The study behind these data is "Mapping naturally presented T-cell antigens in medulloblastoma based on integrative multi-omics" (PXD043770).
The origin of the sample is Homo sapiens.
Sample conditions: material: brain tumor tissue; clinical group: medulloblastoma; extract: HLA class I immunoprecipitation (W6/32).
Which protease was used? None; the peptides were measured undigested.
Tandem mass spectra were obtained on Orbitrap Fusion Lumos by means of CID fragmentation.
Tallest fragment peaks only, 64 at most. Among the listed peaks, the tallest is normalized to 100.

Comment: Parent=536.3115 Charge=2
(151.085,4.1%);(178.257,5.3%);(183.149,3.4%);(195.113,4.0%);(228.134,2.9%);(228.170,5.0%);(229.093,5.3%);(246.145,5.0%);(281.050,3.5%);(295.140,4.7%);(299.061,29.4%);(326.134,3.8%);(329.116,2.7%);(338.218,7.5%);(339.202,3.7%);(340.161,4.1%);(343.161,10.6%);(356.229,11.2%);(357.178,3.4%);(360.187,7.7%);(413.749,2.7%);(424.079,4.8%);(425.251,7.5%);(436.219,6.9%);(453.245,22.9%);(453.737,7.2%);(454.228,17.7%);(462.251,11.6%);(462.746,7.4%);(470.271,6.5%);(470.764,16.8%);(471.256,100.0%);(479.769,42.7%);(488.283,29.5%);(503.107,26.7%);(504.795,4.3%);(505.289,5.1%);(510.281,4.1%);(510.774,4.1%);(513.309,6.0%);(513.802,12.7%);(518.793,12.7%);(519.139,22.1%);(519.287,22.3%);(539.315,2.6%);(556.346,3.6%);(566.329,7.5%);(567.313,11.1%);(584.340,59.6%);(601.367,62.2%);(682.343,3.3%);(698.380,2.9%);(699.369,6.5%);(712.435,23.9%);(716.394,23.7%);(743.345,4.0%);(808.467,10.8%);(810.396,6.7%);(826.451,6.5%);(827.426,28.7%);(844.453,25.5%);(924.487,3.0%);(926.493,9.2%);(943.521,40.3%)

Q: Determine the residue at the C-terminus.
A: It is leucine or isoleucine (L/I).

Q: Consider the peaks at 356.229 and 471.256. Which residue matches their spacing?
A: For a gap of 115.027, the match is aspartate (D), with residue mass 115.027.

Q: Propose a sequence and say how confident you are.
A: KVQDIKNNL (confidence 99%)

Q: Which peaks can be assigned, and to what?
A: 228.13: y2-H2O, 228.17: b2, 229.09: NN internal, 246.15: y2, 338.22: b3-H2O, 339.20: b3-NH3, 343.16: y3-NH3, 356.23: b3, 357.18: QDI internal, 360.19: y3, 453.25: b4-H2O, 454.23: b4-NH3, 462.25: b8-NH3²⁺, 470.27: y4-H2O, 470.76: b8²⁺, 471.26: b4, 488.28: y4, 556.35: a5, 566.33: b5-H2O, 567.31: b5-NH3, 584.34: b5, 601.37: y5, 698.38: y6-H2O, 699.37: y6-NH3, 712.44: b6, 716.39: y6, 808.47: b7-H2O, 827.43: y7-NH3, 844.45: y7, 926.49: y8-NH3, 943.52: y8

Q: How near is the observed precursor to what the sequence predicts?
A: theoretical_mz=536.3115; error=0.0 ppm.